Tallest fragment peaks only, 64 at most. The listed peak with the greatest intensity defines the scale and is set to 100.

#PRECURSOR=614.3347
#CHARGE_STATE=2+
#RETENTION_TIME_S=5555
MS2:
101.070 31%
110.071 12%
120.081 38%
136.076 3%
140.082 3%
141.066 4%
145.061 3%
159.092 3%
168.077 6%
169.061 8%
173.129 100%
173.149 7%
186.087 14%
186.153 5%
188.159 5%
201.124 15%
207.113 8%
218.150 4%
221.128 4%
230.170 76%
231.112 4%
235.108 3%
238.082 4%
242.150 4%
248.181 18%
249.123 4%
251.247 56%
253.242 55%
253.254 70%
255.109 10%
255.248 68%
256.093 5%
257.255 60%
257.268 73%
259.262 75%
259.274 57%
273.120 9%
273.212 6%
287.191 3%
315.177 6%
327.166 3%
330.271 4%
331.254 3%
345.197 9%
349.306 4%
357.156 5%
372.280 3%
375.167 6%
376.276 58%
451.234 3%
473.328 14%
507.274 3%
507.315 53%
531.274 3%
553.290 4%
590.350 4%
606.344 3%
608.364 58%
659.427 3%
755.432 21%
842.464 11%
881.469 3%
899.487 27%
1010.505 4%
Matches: {"SLQGSFTMK(+229.16)": "99%"}
Mods: a TMT 6/10/11-plex tag on K9
Chemical formula: C51[13C]4H91N12[15N]O16S
Mass error: +1.3 ppm
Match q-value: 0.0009
Observed mass: 1226.655 Da
Identified fragments:
a2	173.129
whole tag	230.170
y1	376.276
y3	608.364
y2	507.315
imm(F)	120.081
imm(Q)	101.070
y6	899.487
y4	755.432
b2	201.124
y5	842.464
int QGS-H2O	255.109
int QGS	273.120
y3-H2O	590.350
y6-H2O	881.469

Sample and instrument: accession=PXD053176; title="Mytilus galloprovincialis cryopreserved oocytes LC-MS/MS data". Organism of origin: Mytilus galloprovincialis. Sample details: material: oocytes; multiplexed conditions: seawater control, DMSO 1.5 M, ethylene glycol 1.5 M, each cryoprotectant with flash freezing or monitored slow freezing; fraction: 5. For digestion, trypsin was used. The data come from LTQ Orbitrap Elite.